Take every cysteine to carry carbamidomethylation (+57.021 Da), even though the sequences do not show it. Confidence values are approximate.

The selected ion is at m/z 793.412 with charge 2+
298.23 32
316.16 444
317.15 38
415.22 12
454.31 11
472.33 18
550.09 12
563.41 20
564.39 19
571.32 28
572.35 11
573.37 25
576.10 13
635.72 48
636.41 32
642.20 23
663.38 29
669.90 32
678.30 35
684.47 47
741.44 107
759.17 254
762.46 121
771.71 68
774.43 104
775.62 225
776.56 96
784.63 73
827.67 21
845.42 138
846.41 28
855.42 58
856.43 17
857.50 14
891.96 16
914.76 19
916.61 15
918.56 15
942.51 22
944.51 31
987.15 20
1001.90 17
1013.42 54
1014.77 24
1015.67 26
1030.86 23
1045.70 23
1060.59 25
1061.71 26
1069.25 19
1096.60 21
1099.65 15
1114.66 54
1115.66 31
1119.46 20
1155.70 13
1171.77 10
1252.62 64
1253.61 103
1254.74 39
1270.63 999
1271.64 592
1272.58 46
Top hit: (+43.01)-EAAQKAVNSATGVPTV
Est. probability: 0.75
Other possibilities: EAAQK(+43.01)AVNSATGVPTV - 0.05
Measured neutral mass: 1584.809 Da
Assigned peaks for the leading candidate: 298.23 y3-H2O, 316.16 y3, 571.32 b5, 572.35 b5 13C, 573.37 y6, 642.20 b6, 741.44 b7, 845.42 y9, 846.41 y9 13C, 855.42 b8, 856.43 b8 13C, 942.51 b9, 944.51 y10, 1013.42 b10, 1015.67 y11, 1096.60 b11-H2O, 1114.66 b11, 1115.66 b11 13C, 1252.62 b13-H2O, 1253.61 b13-NH3, 1270.63 b13, 1271.64 y13, 1272.58 y13 13C

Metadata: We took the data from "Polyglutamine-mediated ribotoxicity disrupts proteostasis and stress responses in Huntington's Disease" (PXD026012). Organisms in this study: Homo sapiens and Mus musculus. Sample conditions: method: CID, ion trap MS/MS peak list (MaxQuant). Proteins were cut into peptides with trypsin. MS2 resolution: low (0.5 m/z tolerance).